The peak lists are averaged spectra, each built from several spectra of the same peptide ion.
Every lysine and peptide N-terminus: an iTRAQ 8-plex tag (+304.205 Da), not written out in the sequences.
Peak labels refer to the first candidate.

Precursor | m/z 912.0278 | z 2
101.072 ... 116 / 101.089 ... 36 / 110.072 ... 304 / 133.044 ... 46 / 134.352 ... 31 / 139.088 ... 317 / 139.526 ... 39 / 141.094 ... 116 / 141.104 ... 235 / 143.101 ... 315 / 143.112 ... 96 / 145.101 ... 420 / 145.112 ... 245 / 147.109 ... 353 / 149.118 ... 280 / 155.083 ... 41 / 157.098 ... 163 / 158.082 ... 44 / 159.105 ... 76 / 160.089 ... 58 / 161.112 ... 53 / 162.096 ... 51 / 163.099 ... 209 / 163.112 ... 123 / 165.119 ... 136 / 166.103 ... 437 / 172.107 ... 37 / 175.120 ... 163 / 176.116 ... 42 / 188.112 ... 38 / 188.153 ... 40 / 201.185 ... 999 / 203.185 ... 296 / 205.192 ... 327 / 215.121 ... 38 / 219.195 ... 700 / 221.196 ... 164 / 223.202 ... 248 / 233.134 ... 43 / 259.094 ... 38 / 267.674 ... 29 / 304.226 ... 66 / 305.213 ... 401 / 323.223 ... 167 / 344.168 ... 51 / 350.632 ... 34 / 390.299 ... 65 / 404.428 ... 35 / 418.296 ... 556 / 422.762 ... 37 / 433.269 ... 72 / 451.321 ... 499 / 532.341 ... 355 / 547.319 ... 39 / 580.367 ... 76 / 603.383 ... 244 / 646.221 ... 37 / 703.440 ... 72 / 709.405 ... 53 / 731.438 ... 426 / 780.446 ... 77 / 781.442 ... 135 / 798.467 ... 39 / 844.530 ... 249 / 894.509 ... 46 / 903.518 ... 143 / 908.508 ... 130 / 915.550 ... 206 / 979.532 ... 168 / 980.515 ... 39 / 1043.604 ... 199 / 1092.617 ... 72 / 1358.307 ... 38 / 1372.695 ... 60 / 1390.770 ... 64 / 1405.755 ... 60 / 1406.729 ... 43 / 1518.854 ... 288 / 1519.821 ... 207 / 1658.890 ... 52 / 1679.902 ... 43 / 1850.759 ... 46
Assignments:
  451.321 y1
  580.367 y2
  709.405 y3
  780.446 y4
  908.508 y5
  979.532 y6
  1092.617 y7
  1405.755 y10
  418.296 b1
  532.341 b2
  603.383 b3
  731.438 b4
  844.530 b5
  915.550 b6
  1043.604 b7
  1372.695 b10
  390.299 a1
  703.440 a4
  903.518 precursor-17^2
  101.072 immonium Q
  305.213 intact tag
ID: LNAQLAQAEEK
Posterior probability: 0.99
Formula: C65[13C]14H135N21[15N]2O25
Theoretical neutral mass: 1822.0410 Da
Share of listed intensity explained: 32%
Protein match: Probable ATP-binding protein YheS (yheS, P63389)
Protein's organism: Escherichia coli
Residues the ladder does not order: none

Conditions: The material is from Escherichia coli. Fragmented using HCD.